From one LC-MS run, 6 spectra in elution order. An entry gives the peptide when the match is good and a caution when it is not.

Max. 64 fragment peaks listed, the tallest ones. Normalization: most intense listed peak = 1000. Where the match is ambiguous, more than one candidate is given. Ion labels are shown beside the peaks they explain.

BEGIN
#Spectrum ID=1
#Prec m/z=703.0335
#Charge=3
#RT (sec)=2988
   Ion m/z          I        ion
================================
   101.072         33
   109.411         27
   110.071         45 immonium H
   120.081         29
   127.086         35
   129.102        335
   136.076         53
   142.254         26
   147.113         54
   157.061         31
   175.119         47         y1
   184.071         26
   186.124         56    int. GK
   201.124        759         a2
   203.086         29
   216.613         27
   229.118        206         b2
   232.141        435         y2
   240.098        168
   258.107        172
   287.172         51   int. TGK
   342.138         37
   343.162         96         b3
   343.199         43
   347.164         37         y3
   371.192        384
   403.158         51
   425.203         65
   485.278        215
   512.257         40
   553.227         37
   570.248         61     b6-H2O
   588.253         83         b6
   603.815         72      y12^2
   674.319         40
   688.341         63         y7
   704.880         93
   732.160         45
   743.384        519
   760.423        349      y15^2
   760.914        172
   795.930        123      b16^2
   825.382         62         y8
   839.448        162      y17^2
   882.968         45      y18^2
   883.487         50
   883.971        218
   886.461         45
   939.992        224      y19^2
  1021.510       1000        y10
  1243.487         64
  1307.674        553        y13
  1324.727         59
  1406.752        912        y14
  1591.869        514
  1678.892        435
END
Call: DINSSAIVTGKPVHNGGIN[Deamidated]GR [firm, 98%]
Error: -1.5 ppm; Protein: Glutamate dehydrogenase (bb8, Q9VCN3); Residues the ladder does not order: D1-I2, S5-A6, G10-K11, P12-V13, N15-G16, G17-I18

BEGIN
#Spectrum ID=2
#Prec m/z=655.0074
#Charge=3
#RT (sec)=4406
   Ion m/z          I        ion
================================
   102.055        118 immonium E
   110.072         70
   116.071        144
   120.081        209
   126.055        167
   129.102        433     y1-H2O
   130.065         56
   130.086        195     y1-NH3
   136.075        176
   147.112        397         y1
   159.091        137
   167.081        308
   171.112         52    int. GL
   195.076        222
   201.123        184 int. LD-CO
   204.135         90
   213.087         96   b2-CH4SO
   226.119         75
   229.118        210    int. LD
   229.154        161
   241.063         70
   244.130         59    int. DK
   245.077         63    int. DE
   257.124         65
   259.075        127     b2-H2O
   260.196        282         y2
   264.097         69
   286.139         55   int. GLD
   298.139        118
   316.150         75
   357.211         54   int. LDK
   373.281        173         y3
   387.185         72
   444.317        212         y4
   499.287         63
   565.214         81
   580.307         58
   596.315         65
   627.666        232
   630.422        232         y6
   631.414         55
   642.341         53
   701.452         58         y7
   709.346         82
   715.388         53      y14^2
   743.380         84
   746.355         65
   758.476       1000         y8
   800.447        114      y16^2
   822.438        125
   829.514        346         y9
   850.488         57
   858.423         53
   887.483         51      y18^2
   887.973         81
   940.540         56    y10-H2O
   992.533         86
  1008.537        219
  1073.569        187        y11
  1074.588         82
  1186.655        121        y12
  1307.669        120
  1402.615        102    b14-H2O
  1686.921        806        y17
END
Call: [Acetyl]-M[Oxidation]SSGLDKLDEAGASVAILK [good, 90%]
Error: +1.2 ppm; Protein: Male fertility factor kl3 (kl-3, A8Y5B7); Residues the ladder does not order: G4-L5, D6-K7, D9-E10, S14-V15

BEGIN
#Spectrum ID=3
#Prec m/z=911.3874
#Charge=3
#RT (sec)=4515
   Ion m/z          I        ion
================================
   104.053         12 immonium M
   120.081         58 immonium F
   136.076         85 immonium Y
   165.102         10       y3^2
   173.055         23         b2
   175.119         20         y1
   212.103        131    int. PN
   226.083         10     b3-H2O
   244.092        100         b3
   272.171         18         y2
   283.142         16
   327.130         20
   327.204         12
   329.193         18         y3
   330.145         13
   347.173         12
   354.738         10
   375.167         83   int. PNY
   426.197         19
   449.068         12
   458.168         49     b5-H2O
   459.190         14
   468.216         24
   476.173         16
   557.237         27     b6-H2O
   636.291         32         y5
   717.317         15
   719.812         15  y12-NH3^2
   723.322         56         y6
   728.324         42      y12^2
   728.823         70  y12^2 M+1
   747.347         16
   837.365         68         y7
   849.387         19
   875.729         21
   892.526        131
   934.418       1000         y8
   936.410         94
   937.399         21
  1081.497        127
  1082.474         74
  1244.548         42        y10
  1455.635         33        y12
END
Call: DGAMTVTDNQN[Deamidated]GAPNYFPNSFC[Carbamidomethyl]GPR selected as M+1 [fair, 65%]; or DGAMTVTDN[Deamidated]QNGAPNYFPNSFC[Carbamidomethyl]GPR selected as M+1 [speculative, 15%]; or DGAMTVTDNQ[Deamidated]NGAPNYFPNSFC[Carbamidomethyl]GPR selected as M+1 [speculative, 5%]

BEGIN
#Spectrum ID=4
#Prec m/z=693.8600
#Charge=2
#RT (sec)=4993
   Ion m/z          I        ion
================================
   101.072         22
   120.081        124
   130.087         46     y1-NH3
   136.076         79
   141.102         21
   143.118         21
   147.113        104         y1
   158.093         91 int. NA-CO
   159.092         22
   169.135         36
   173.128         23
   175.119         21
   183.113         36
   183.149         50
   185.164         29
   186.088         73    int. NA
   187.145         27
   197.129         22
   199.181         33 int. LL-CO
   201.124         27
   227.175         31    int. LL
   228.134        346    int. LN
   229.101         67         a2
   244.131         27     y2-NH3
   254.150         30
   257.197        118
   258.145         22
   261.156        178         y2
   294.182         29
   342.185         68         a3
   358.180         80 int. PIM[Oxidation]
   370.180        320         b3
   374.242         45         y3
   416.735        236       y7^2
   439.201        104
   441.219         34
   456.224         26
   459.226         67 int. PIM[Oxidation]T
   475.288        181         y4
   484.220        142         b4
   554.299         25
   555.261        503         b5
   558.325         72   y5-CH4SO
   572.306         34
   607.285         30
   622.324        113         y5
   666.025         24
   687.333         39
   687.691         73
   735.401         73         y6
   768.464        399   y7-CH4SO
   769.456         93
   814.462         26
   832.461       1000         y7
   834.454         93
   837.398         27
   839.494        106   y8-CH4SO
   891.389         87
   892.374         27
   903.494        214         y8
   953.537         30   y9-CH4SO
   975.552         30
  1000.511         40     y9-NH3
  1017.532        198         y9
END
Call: C[Pyro-carbamidomethyl]LLNAPIM[Oxidation]TINK [fair, 70%]

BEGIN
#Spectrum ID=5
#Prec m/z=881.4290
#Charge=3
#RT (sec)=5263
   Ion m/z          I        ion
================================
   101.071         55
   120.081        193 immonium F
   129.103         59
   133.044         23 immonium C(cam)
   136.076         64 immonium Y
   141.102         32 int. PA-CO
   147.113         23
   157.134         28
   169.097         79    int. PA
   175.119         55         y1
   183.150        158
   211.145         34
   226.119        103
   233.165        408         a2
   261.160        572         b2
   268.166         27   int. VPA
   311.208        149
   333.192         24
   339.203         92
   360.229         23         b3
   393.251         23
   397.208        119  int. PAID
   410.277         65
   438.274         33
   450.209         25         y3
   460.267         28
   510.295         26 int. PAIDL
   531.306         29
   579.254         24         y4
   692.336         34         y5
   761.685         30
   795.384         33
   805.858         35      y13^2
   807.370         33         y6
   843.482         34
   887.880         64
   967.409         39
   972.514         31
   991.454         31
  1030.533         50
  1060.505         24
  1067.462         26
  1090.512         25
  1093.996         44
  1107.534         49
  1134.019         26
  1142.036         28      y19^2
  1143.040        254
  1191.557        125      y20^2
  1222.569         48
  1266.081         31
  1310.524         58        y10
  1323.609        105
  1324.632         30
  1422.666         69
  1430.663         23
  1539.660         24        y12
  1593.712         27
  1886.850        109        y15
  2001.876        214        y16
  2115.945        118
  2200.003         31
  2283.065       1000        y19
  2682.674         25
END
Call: IFVPAIDLYATKDEVC[Carbamidomethyl]DIEGW[Dioxidation]R [good, 90%]
Error: -3.1 ppm; Protein: Cytosol aminopeptidase (S-Lap1, Q9VSM6); Residues the ladder does not order: I1-F2, P4-I6, L8-Y9, T11-K12, D13-C16, G20-W21

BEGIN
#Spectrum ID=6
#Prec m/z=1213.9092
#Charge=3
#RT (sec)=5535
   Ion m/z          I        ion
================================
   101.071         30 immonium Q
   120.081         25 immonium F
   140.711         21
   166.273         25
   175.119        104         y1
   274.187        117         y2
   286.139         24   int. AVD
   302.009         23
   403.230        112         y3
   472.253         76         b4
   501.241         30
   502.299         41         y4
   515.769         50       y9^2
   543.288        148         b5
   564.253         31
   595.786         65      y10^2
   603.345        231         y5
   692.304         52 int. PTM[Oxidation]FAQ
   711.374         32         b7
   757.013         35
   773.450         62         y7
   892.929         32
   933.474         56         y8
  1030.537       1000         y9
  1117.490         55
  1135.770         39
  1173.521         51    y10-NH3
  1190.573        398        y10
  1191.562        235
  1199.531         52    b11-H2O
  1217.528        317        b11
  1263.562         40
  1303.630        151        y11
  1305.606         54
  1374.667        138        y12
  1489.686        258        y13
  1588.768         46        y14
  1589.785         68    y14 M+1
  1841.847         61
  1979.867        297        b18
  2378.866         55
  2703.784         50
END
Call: RLSDAPANC[Carbamidomethyl]MTPTM[Oxidation]FAQAAVDALC[Carbamidomethyl]PC[Carbamidomethyl]GITVEVR selected as M+1 [good, 90%]; or RLSDAPANC[Carbamidomethyl]MTP[Oxidation]TMFAQAAVDALC[Carbamidomethyl]PC[Carbamidomethyl]GITVEVR selected as M+1 [speculative, 10%]
Protein: Cytosol aminopeptidase (S-Lap7, Q500X4); Residues the ladder does not order: R1-D4, P6-A7, N8-T11, P12-A18, G27-I28

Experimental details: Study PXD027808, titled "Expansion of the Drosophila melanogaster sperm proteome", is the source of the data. The material is from Drosophila melanogaster. Sperm in LDS buffer with reducing agent, 1D SDS-PAGE, in-gel trypsin digestion; nano C18 EASY-spray column, 120 min acetonitrile gradient; Q Exactive, data-dependent Top 20 MS/MS. The sample: strain: w1118; material: sperm from seminal vesicles; time: 7 days old; medium: cornmeal medium. Digestion enzyme: trypsin. Data acquired on Q Exactive.